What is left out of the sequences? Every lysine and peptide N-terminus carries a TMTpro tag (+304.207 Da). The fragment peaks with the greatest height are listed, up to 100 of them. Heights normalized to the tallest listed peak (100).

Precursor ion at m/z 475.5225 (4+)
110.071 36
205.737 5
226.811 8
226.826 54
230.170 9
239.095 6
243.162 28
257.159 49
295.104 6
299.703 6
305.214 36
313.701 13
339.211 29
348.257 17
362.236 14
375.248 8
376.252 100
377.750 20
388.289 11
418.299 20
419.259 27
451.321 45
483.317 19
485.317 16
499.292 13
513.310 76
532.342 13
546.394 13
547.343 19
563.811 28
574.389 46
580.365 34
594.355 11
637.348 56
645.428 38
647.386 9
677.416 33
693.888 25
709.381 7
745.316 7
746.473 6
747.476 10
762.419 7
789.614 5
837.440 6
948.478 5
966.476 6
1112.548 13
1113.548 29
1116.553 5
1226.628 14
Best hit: AHLFEQDFKR [0.99]
Chemical formula: C75[13C]14H137N19[15N]4O22
Calculated monoisotopic mass: 1898.0660 Da
Precursor mass error: -2.7 ppm
Share of listed intensity explained: 44%
Bond coverage: 6 of 9
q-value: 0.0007
Source protein: Endonuclease/exonuclease/phosphatase domain-containing protein (Bd1711, Q6MMC5)
Peak annotations: {"110.071": "Imm-H", "257.159": "b2^2", "305.214": "whole tag", "313.701": "b3^2", "348.257": "a1", "376.252": "b1", "377.750": "y3^2", "485.317": "a2", "499.292": "y5^2", "513.310": "b2", "563.811": "y6^2", "637.348": "y7^2", "693.888": "y8^2", "762.419": "y9^2"}
Probably mixed in: LGVATPEK (3+), giving y1 451.321, b3 574.389, y2 580.365, b4 645.428, y3 677.416, b5 746.473

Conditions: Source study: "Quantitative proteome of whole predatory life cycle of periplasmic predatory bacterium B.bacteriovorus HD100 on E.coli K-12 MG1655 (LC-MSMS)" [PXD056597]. The analysed material came from Bdellovibrio bacteriovorus HD100. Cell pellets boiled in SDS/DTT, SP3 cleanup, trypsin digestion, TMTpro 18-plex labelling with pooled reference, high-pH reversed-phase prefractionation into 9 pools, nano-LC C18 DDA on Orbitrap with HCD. Recorded for this sample: strain: HD100 and K-12 MG1655; material: cell pellet; genotype: wild type; medium: Ca/HEPES buffer. Digestion was done with trypsin. Run on Orbitrap Fusion Lumos.